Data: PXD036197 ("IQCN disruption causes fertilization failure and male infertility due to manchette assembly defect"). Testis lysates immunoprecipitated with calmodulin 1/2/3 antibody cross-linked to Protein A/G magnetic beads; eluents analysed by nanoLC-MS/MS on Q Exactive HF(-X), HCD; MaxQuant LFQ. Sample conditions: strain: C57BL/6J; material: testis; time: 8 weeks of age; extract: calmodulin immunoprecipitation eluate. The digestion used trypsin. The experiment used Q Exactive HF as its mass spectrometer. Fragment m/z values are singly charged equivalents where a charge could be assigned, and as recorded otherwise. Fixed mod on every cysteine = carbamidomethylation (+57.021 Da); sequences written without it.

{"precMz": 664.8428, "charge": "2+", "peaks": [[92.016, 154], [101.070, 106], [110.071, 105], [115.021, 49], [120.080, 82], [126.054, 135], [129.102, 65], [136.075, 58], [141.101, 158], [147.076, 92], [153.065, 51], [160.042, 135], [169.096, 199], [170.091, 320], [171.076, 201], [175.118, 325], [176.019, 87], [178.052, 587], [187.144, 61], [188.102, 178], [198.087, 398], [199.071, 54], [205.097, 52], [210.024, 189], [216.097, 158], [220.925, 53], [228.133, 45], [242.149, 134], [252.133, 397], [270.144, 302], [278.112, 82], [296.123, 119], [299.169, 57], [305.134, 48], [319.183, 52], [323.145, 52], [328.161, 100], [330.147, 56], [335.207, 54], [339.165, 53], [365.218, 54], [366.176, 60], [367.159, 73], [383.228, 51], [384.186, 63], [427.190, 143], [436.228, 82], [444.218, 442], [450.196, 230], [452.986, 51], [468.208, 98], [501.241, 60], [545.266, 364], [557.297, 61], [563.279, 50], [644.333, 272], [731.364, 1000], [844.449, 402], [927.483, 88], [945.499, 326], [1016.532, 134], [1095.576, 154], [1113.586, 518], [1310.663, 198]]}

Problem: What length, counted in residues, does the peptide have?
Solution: Residues: 13.

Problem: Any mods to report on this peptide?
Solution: Nope.

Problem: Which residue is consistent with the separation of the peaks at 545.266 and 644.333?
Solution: A residue mass of 99.068, that of valine (V), matches the observed gap of 99.067.

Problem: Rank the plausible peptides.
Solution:
1) QSPATLSVTPGDR - 0.99

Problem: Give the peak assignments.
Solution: y7 731.36, y11 1113.59, y4 444.22, y8 844.45, b2-H2O 198.09, internal-PAT-H2O 252.13, y5 545.27, y9 945.50, y1 175.12, internal-PAT 270.14, y6 644.33, internal-PA 169.10, a2 188.10, internal-PA-CO 141.10, b2 216.10, y11-H2O 1095.58, y4-NH3 427.19, y10 1016.53, b3-NH3 296.12, a1 101.07, b5-NH3 468.21, y9-H2O 927.48, b4-NH3 367.16, b4 384.19, y11++ 557.30, b4-H2O 366.18, b2-NH3 199.07, internal-PATL 383.23

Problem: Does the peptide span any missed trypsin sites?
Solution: Zero missed sites.